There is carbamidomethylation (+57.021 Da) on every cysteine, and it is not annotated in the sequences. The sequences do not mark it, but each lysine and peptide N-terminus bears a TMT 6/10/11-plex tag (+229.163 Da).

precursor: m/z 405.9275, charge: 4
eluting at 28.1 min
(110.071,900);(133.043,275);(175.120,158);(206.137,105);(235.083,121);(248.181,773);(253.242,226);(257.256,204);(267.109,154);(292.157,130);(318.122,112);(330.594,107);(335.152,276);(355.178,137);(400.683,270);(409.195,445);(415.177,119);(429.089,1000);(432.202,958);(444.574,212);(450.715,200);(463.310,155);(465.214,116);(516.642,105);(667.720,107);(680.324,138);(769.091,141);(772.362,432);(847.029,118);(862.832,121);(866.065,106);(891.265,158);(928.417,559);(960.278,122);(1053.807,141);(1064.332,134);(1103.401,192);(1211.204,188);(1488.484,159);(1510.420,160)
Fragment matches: y1 +R 175.120, y2 +C 335.152, y3 +P 432.202, b3++ +HES 292.157, b5++ +CG 400.683, b6 +Q 928.417, y2-NH3 318.122, y3-NH3 415.177, imm H 110.071, imm C(cam) 133.043
Leading candidate: HESCGQCTPCR
Probability correct: 99%
Elemental formula: C59[13C]4H102N21[15N]O22S3 | Share of listed intensity explained: 37% | Bond coverage: 6 of 10 | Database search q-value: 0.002 | Observed mass: 1619.681 Da | Order taken from the database: H1-S3, C4-G5, C7-T8

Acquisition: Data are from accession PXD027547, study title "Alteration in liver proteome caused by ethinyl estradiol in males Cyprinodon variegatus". In terms of species, the sample is from Cyprinodon variegatus. Conditions of this sample: run type: fraction series; material: liver; sex: male; TMT mix: 5 ethinyl estradiol 100 ng/L pools and 5 solvent control (DMSO) pools; time: 7 days exposure. Cleavage enzyme: trypsin. Recorded on LTQ Orbitrap Elite.